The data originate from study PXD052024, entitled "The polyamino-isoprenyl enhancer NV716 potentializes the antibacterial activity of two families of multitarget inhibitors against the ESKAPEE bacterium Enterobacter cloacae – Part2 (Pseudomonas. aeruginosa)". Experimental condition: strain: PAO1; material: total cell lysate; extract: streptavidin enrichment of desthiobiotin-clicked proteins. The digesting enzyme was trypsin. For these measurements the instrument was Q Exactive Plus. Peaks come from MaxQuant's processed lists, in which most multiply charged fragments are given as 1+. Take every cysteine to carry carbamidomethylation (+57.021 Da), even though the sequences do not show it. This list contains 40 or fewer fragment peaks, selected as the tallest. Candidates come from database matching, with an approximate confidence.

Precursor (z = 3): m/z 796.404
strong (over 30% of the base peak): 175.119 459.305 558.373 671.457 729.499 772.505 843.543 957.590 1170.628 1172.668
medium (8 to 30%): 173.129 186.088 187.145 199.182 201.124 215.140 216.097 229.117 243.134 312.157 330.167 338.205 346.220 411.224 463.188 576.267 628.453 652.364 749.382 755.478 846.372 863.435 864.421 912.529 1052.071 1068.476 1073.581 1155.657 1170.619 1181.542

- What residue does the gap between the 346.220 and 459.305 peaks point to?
  A difference of 113.085 is observed; it matches leucine or isoleucine (L/I), residue mass 113.084.

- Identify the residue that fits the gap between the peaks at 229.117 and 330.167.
  The separation is 101.050, consistent with threonine (T) at residue mass 101.048.

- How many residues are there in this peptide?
  It contains 22 residues.

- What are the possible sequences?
  LDTVM[+15.9949]SNSFGFGGTNATLVLK[+43.0058]R (prob. 90%)

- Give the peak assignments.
  175.119 is y1, 346.220 is y2, 459.305 is y3, 558.373 is y4, 671.457 is y5, 772.505 is y6, 843.543 is y7, 957.590 is y8, 1172.668 is y11, 229.117 is b2, 330.167 is b3, 576.267 is b5, 1068.476 is b10, 755.478 is y6-NH3, 1155.657 is y11-NH3, 312.157 is b3-H2O, 411.224 is b4-H2O, 846.372 is b8-H2O, 201.124 is a2, 186.088 is int(NA), 187.145 is int(TL-CO), 215.140 is int(TL), 216.097 is int(TN), 463.188 is int(DTVM[+15.9949])